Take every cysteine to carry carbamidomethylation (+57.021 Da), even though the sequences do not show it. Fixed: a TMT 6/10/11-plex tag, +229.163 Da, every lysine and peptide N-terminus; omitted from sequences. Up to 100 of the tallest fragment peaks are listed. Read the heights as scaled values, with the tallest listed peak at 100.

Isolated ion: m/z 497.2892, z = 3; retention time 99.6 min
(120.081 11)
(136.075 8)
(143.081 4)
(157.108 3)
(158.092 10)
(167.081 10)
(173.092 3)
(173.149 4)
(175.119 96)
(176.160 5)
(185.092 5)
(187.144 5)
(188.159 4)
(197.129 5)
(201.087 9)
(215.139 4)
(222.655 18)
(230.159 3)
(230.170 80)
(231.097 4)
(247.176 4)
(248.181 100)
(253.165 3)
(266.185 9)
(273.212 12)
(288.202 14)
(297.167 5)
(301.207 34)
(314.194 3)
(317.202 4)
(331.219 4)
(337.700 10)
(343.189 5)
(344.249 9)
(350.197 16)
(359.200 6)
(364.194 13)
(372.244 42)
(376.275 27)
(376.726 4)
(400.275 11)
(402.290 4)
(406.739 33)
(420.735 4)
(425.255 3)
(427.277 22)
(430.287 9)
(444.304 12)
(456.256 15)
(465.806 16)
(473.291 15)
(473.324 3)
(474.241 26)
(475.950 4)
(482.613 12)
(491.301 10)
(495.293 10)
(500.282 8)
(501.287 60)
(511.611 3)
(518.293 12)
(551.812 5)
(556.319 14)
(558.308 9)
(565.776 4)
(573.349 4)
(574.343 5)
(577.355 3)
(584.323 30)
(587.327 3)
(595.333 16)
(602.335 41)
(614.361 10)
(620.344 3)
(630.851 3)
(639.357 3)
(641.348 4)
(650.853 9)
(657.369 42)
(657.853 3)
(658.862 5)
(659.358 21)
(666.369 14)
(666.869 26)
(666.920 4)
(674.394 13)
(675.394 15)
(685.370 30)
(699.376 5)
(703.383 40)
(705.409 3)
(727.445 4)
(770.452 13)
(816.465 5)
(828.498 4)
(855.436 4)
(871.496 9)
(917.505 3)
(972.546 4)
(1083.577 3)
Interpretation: AAETTLTELRR (almost certain)
Intensity explained: 56%
Bond coverage: 10 of 10
Source protein: Keratin, type I cytoskeletal 18 (KRT18, P05783)
Protein positions: 291-301
Organism: Homo sapiens
Neutral mass: 1488.846 Da
Specificity: one end was not made by the enzyme
Matched peaks: y1 175.119; y2 331.219; y3 444.304; y3(2+) 222.655; y4 573.349; y5 674.394; y5(2+) 337.700; y8(2+) 495.293; y10(2+) 595.333; b1 301.207; b2 372.244; b3 501.287; b4 602.335; b5 703.383; b6 816.465; b7 917.505; y1-H2O 157.108; y1-NH3 158.092; y2-NH3 314.194; y3-NH3 427.277; y4-NH3 556.319; y5-NH3 657.369; y6-NH3 770.452; y7-NH3 871.496; y8-NH3 972.546; b4-H2O 584.323; b5-H2O 685.370; a1 273.212; a2 344.249; a3 473.291; a4 574.343; internal-AE-CO 173.092; internal-TL-CO 187.144; internal-TL-H2O 197.129; internal-AE 201.087; internal-TL 215.139; internal-ET 231.097; internal-TELR 500.282; tag ion 230.170

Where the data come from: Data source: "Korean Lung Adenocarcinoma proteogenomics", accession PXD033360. Origin (species): Homo sapiens. The digest was prepared with trypsin. Note that the data were acquired on Q Exactive with HCD fragmentation.